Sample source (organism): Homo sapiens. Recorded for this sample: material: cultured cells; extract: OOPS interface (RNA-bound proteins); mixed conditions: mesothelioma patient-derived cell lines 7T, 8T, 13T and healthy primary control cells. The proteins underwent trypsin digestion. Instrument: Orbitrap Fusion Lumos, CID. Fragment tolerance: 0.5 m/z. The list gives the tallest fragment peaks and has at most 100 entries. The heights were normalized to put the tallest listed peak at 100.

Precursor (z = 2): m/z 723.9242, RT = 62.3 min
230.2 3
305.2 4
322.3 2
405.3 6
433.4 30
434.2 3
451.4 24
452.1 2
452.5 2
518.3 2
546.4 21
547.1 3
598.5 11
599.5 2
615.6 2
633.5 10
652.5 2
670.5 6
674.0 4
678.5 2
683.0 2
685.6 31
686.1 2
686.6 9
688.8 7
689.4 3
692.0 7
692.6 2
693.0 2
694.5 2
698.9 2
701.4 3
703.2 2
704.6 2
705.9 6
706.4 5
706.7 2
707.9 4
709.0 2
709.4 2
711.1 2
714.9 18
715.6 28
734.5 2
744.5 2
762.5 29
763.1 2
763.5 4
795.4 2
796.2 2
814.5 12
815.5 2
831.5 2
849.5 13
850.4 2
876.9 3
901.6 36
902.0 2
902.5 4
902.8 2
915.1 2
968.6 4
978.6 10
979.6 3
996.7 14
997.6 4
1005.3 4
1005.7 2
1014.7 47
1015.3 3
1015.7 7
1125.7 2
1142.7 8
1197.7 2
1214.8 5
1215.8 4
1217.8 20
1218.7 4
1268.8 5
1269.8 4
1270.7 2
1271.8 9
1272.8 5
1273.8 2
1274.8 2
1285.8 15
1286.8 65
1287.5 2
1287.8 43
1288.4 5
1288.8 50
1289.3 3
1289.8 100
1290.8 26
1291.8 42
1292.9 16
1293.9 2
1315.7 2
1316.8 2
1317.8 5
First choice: [TMTpro]-QLSESFK[TMTpro]
Est. probability: 99%
Next best: none close
Modified residues: a TMTpro tag on the N-terminus and a TMTpro tag on K7; Chemical formula: C53[13C]14H109N11[15N]4O19; Mass error: -2.5 ppm; Backbone bonds with an ion: 6 of 6; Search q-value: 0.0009; Protein match: FACT complex subunit SSRP1 (SSRP1, Q08945); Location: 655-661; Taxon: Homo sapiens; Neutral mass: 1445.834 Da
Annotated peaks:
1014.7,y6
901.6,y5
685.6,y3
433.4,b1
762.5,b4
451.4,y1
546.4,b2
714.9,precursor-H2O++
996.7,b6
849.5,b5
814.5,y4
598.5,y2
978.6,b6-H2O
633.5,b3
405.3,a1
434.2,b1 isotope
744.5,b4-H2O
518.3,a2
815.5,y4 isotope
850.4,b5 isotope
831.5,b5-H2O
599.5,y2 isotope